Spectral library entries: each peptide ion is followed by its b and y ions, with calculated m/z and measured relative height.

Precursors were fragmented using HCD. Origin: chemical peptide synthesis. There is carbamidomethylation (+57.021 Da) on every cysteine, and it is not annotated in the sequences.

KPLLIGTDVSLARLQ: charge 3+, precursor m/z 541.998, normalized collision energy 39
- 147.076=17% y1
- 226.155=8% b2
- 260.160=8% y2
- 300.695=3% y5 2+
- 339.239=15% b3
- 416.262=13% y3
- 452.323=24% b4
- 487.299=87% y4
- 565.407=24% b5
- 600.383=45% y5
- 622.429=8% b6
- 682.917=2% b13 2+
- 687.415=100% y6
- 723.476=5% b7
- 786.483=8% y7
- 838.503=46% b8
- 901.510=4% y8
- 937.572=6% b9
- 1024.604=3% b10

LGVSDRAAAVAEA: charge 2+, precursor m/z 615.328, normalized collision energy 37
- 171.113=18% b2
- 219.098=9% y2
- 270.181=2% b3
- 290.135=6% y3
- 385.711=5% b8 2+
- 421.230=9% b9 2+
- 470.764=1% b10 2+
- 628.341=7% b6
- 699.378=7% b7
- 758.416=5% y8
- 770.416=17% b8
- 841.453=100% b9
- 873.442=2% y9
- 940.521=50% b10
- 960.474=10% y10
- 1011.558=38% b11
- 1059.543=2% y11
- 1116.564=5% y12
- 1140.601=4% b12

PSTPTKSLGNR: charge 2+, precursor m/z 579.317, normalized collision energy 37
- 175.119=8% y1
- 185.092=15% b2
- 286.140=9% b3
- 337.701=4% y6 2+
- 346.183=7% y3
- 388.225=5% y7 2+
- 436.751=38% y8 2+
- 459.267=8% y4
- 487.275=15% y9 2+
- 530.791=6% y10 2+
- 546.299=33% y5
- 674.394=22% y6
- 775.442=20% y7
- 872.495=100% y8
- 973.543=10% y9
- 983.516=4% b10
- 1060.575=19% y10

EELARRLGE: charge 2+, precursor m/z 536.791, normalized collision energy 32
- 148.060=3% y1
- 205.082=8% y2
- 259.092=12% b2
- 351.206=2% y6 2+
- 372.177=2% b3
- 378.212=6% b6 2+
- 407.748=32% y7 2+
- 434.754=2% b7 2+
- 463.264=13% b8 2+
- 472.270=100% y8 2+
- 474.267=7% y4
- 599.315=2% b5

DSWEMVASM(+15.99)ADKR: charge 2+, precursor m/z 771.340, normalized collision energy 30
- 175.119=19% y1
- 203.066=4% b2
- 303.214=73% y2
- 389.146=26% b3
- 418.241=6% y3
- 447.229=3% y8 2+
- 489.278=7% y4
- 512.749=14% y9 2+
- 518.188=71% b4
- 577.271=14% y10 2+
- 636.313=11% y5
- 649.229=26% b5
- 670.310=19% y11 2+
- 713.826=11% y12 2+
- 723.345=45% y6
- 748.297=14% b6
- 794.383=100% y7
- 819.334=7% b7
- 893.451=62% y8
- 906.366=1% b8
- 1024.491=55% y9
- 1153.534=30% y10

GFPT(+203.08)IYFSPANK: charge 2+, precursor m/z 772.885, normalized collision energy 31
- 261.156=7% y2
- 429.246=62% y4
- 516.278=46% y5
- 663.346=47% y6
- 826.409=100% y7
- 939.493=39% y8
- 1029.493=20% b7

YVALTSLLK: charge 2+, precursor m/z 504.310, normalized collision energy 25
- 147.113=1% y1
- 260.197=1% y2
- 263.139=38% b2
- 334.176=8% b3
- 460.313=2% y4
- 561.361=9% y5
- 674.445=11% y6
- 745.482=100% y7
- 844.550=6% y8

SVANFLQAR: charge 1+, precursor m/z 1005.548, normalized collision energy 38
- 175.119=100% y1
- 187.108=71% b2
- 246.156=15% y2
- 258.145=50% b3
- 372.188=52% b4
- 374.215=13% y3
- 487.299=9% y4
- 519.256=62% b5
- 632.340=7% b6
- 634.367=10% y5

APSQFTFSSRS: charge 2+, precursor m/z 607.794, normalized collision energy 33
- 106.050=2% y1
- 169.097=34% b2
- 256.129=12% b3
- 262.151=3% y2
- 349.183=8% y3
- 384.188=17% b4
- 436.215=26% y4
- 480.233=3% y8 2+
- 531.256=6% b5
- 555.272=2% b10 2+
- 572.275=71% y10 2+
- 583.283=36% y5
- 632.304=1% b6
- 684.331=80% y6
- 831.400=100% y7
- 959.458=37% y8
- 1046.490=89% y9
- 1143.543=5% y10

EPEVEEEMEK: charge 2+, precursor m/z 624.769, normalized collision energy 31
- 147.113=16% y1
- 227.103=7% b2
- 276.155=14% y2
- 407.196=24% y3
- 536.238=21% y4
- 560.247=12% y9 2+
- 665.281=42% y5
- 713.299=2% b6
- 794.324=100% y6
- 893.392=31% y7
- 1022.435=24% y8
- 1119.487=2% y9

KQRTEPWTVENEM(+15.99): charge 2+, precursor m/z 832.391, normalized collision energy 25
- 166.053=34% y1
- 295.096=24% y2
- 409.139=39% y3
- 413.262=8% b3
- 514.270=7% b8 2+
- 538.181=24% y4
- 563.804=12% b9 2+
- 628.325=19% b10 2+
- 637.250=16% y5
- 643.352=64% b5
- 685.347=33% b11 2+
- 738.297=11% y6
- 740.405=4% b6
- 749.868=100% b12 2+
- 768.343=9% y12 2+
- 926.484=32% b7
- 1021.430=28% y8
- 1027.532=19% b8
- 1126.600=44% b9
- 1255.643=29% b10
- 1369.686=11% b11
- 1498.729=3% b12

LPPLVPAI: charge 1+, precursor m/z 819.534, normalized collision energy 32
- 203.139=2% y2
- 211.144=52% b2
- 300.192=29% y3
- 308.197=54% b3
- 399.260=7% y4
- 421.281=58% b4
- 520.349=100% b5
- 609.397=2% y6
- 617.402=1% b6
- 688.439=2% b7
- 706.450=18% y7

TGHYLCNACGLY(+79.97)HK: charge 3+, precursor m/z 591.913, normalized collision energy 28
- 147.113=14% y1
- 159.076=6% b2
- 284.172=11% y2
- 296.135=25% b3
- 349.157=6% y5 2+
- 423.682=25% b7 2+
- 429.172=40% y6 2+
- 459.199=53% b4
- 464.691=8% y7 2+
- 527.201=32% y3
- 539.216=61% b9 2+
- 572.283=23% b5
- 601.728=13% y9 2+
- 640.285=10% y4
- 658.270=24% y10 2+
- 697.307=100% y5
- 732.313=9% b6
- 739.801=35% y11 2+
- 846.356=36% b7
- 857.338=42% y6
- 917.393=41% b8
- 928.375=11% y7
- 1042.418=9% y8